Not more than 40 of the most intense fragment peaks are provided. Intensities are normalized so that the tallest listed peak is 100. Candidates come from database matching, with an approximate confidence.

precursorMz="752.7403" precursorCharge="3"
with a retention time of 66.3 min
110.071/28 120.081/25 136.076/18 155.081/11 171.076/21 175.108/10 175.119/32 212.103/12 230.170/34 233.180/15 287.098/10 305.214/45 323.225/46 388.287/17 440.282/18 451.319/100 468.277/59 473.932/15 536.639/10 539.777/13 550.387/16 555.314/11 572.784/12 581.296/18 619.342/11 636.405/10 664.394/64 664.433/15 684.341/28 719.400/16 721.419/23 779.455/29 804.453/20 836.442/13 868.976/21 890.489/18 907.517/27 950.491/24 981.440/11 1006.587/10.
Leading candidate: (+304.21)-YPVGN(+0.98)NQTAVQDNVK(+304.21) (fairly high)
Modified residues: a TMTpro tag on the N-terminus, deamidation on N5 and a TMTpro tag on K15; Elemental formula: C86[13C]14H160N22[15N]4O32; Theoretical neutral mass: 2255.2043 Da; Bonds covered: 11 of 14; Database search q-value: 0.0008; Protein: Aquaporin-1 (AQP1, P29972); Protein's organism: Homo sapiens; Observed mass: 2255.199 Da
Interpreted peaks:
- y(1), 451.319
- y(2), 550.387
- y(3), 664.433
- y(4), 779.455
- y(5), 907.517
- y(6), 1006.587
- b(1), 468.277
- b(3), 664.394
- b(4), 721.419
- b(5), 836.442
- b(6), 950.491
- y(5)-NH3, 890.489
- a(1), 440.282
- a(3), 636.405
- int GN(+0.98)N, 287.098
- immonium Y, 136.076
- whole tag, 305.214

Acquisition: Organism of origin: Homo sapiens. Peptides were produced with trypsin as the protease. Instrument: Orbitrap Exploris 480, HCD.